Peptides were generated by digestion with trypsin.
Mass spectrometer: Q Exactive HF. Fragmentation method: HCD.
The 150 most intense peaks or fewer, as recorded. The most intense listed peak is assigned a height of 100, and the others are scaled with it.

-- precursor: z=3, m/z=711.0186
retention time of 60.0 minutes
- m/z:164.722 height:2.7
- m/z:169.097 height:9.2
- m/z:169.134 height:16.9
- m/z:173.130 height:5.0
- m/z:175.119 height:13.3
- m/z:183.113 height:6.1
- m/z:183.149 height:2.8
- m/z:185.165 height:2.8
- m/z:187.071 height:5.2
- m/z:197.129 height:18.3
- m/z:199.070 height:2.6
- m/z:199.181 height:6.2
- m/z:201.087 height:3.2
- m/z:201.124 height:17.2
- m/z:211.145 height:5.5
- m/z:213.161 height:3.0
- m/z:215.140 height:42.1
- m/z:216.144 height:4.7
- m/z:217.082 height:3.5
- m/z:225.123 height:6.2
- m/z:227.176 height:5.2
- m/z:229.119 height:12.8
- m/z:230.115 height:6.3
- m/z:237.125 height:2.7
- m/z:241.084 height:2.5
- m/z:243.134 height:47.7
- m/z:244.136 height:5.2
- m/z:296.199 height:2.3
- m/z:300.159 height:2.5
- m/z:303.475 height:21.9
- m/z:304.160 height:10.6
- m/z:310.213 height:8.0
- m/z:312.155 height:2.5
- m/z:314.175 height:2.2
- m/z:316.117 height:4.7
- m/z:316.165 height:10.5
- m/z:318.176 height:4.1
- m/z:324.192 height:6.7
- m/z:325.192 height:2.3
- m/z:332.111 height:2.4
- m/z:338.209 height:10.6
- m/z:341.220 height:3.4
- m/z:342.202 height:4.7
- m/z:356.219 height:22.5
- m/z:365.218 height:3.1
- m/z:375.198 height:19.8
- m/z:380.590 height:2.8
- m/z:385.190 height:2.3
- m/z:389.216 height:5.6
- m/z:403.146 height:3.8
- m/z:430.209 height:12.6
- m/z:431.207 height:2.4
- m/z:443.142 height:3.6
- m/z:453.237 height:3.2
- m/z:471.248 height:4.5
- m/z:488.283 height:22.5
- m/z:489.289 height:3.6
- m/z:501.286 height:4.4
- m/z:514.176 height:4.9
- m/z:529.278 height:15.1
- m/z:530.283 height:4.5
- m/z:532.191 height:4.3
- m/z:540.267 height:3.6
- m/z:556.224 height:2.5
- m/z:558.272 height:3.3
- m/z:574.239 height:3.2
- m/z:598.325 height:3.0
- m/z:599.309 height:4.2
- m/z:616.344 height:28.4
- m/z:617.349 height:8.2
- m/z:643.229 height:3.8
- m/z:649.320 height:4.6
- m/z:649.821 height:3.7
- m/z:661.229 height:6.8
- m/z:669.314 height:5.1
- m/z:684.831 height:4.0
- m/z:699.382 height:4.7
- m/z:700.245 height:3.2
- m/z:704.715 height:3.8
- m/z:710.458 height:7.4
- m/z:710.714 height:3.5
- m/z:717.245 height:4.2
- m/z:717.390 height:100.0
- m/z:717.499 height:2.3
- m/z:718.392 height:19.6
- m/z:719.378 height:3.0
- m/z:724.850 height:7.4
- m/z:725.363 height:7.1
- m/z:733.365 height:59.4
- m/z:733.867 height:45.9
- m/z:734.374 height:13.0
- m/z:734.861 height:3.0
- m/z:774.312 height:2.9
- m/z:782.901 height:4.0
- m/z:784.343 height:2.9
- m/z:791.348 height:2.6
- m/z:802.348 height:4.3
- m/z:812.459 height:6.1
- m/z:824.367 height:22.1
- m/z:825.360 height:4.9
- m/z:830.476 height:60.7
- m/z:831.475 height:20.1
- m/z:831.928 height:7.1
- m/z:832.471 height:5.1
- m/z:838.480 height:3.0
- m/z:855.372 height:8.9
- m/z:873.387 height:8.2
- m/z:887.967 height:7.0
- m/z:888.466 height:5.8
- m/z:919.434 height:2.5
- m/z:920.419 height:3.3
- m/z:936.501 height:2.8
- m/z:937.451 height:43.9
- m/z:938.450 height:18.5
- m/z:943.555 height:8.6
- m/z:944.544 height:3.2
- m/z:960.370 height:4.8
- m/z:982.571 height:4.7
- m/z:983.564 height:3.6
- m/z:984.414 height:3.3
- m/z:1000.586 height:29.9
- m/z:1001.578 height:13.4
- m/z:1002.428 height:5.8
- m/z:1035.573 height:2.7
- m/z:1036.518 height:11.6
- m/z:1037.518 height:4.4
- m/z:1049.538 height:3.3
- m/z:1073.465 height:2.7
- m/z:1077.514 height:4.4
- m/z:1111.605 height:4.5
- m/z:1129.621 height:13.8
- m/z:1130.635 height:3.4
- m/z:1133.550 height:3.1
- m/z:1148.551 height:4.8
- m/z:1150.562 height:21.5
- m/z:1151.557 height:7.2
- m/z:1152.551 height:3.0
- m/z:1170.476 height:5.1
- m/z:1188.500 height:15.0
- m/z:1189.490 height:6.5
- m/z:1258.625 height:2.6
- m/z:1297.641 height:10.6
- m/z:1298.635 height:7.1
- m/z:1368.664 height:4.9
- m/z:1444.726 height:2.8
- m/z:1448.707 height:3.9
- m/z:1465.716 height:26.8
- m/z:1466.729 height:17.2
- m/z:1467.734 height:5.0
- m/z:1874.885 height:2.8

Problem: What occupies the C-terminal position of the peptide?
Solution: R (arginine).

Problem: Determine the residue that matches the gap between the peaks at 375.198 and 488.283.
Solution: They sit 113.085 apart, and that matches leucine or isoleucine (L/I) (residue mass 113.084).

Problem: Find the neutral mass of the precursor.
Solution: 2130.034 Da. Working: subtract the proton mass 1.00728 from the m/z, then multiply by 3.

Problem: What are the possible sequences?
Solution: EVLESEDAEEGLLTQLAER (confident)

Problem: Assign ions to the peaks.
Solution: 175.12 [y1]; 185.17 [internal-VL-CO]; 187.07 [internal-DA]; 197.13 [internal-LT-H2O]; 199.07 [internal-ES-H2O]; 199.18 [internal-LL-CO]; 201.09 [internal-AE]; 201.12 [a2]; 213.16 [internal-VL]; 215.14 [internal-LT]; 216.14 [internal-LT M+1]; 217.08 [internal-ES]; 225.12 [internal-LE-H2O]; 227.18 [internal-LL]; 229.12 [b2]; 230.12 [internal-TQ]; 243.13 [internal-LE]; 244.14 [internal-LE M+1]; 300.16 [y5-NH3++]; 304.16 [y2]; 316.12 [internal-EDA]; 324.19 [b3-H2O]; 332.11 [internal-SED]; 342.20 [b3]; 375.20 [y3]; 403.15 [internal-SEDA]; 453.24 [b4-H2O]; 471.25 [b4]; 488.28 [y4]; 489.29 [y4 M+1]; 530.28 [a5]; 540.27 [b5-H2O]; 558.27 [b5]; 598.33 [y5-H2O]; 599.31 [y5-NH3]; 616.34 [y5]; 617.35 [y5 M+1]; 669.31 [b6-H2O]; 699.38 [y6-H2O]; 717.39 [y6]; 718.39 [y6 M+1]; 784.34 [b7-H2O]; 802.35 [b7]; 812.46 [y7-H2O]; 830.48 [y7]; 831.48 [y7 M+1]; 855.37 [b8-H2O]; 873.39 [b8]; 943.56 [y8]; 982.57 [y9-H2O]; 984.41 [b9-H2O]; 1000.59 [y9]; 1002.43 [b9]; 1111.61 [y10-H2O]; 1129.62 [y10]; 1170.48 [b11-H2O]; 1188.50 [b11]; 1444.73 [y13]

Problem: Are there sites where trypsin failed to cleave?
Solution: No, none.

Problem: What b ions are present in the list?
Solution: b2, b3, b4, b5, b7, b8, b9 and b11.

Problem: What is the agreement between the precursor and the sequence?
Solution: The mass error is +0.5 ppm, as the calculated m/z is 711.0182.

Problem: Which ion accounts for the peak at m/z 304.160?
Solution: Peak at m/z 304.160, assigned y2: the last 2 residues (ER), charge 1+.